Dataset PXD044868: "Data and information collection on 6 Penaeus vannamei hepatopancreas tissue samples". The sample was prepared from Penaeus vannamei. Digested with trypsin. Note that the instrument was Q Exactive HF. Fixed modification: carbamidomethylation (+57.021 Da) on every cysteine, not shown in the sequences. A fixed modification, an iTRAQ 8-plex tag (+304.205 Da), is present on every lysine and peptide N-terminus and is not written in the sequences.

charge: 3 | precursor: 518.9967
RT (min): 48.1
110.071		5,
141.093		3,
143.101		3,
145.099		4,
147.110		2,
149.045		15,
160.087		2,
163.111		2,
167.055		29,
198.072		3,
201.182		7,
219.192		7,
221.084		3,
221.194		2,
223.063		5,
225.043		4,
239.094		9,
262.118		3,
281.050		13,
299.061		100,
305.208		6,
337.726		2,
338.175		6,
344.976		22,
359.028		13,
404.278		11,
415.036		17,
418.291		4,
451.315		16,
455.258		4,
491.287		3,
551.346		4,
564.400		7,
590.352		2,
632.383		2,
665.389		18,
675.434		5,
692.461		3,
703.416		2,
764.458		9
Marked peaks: y1 +K at 451.315 | y2 +L at 564.400 | y3 +Q at 692.461 | b1 +V at 404.278 | b2 +F at 551.346 | b3 +N at 665.389 | b4 +V at 764.458 | y3-NH3 at 675.434
ID: VFNVVQLK (99%)
Modified residues: only the fixed ones; Molecular formula: C59[13C]14H123N17[15N]2O17; Matched intensity: 19%; Backbone bonds with an ion: 7 of 7; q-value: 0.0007; Source protein: Basigin (C7M84_009203, A0A3R7MY06); Residues: 110-117; Taxon: Penaeus vannamei